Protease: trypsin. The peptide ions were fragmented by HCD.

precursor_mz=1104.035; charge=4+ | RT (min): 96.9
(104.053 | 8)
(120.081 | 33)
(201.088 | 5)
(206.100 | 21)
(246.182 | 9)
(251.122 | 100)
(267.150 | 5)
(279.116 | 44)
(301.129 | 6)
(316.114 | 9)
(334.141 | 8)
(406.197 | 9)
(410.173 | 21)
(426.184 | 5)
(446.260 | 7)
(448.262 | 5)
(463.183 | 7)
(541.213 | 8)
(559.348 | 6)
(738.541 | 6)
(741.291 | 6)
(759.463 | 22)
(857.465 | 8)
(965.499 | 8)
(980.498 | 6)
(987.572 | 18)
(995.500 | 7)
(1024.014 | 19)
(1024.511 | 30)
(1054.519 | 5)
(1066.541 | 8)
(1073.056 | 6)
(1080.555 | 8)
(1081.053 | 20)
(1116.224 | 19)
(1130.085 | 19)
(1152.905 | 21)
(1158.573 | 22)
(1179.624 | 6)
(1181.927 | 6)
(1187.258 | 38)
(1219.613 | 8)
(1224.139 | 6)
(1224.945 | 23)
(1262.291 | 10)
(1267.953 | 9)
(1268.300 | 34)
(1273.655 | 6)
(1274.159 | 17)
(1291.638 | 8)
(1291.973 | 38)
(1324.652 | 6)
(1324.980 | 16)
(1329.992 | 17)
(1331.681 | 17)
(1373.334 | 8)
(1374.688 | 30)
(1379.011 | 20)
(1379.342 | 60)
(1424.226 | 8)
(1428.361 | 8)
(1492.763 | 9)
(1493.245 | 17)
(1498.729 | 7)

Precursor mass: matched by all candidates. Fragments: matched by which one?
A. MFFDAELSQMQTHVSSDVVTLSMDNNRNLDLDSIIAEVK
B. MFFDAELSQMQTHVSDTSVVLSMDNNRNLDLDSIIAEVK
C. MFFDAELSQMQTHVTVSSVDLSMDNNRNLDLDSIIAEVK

B - MFFDAELSQMQTHVSDTSVVLSMDNNRNLDLDSIIAEVK.

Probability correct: 99%
Peak labels: 104.053 [imm. M], 120.081 [imm. F], 201.088 [internal AE], 246.182 [y2], 251.122 [a2], 279.116 [b2], 316.114 [internal DAE], 334.141 [internal FDA], 410.173 [internal FFD], 426.184 [b3], 446.260 [y4], 463.183 [internal FDAE], 541.213 [b4], 559.348 [y5], 741.291 [b6], 759.463 [y7], 857.465 [y15(2+)], 980.498 [y17(2+)], 987.572 [y9], 995.500 [y27(3+)], 1024.014 [y18(2+)], 1024.511 [y18(2+) iso1], 1080.555 [y19(2+)], 1081.053 [y19(2+) iso1], 1130.085 [y20(2+)], 1179.624 [y21(2+)], 1187.258 [y32(3+)], 1224.945 [y33(3+)], 1267.953 [y34(3+)], 1273.655 [y23(2+)], 1274.159 [y23(2+) iso1], 1291.638 [y35(3+)], 1329.992 [y36(3+)], 1374.688 [y25(2+)], 1379.011 [y37(3+)], 1379.342 [y37(3+) iso1], 1424.226 [y26(2+)], 1492.763 [y27(2+)]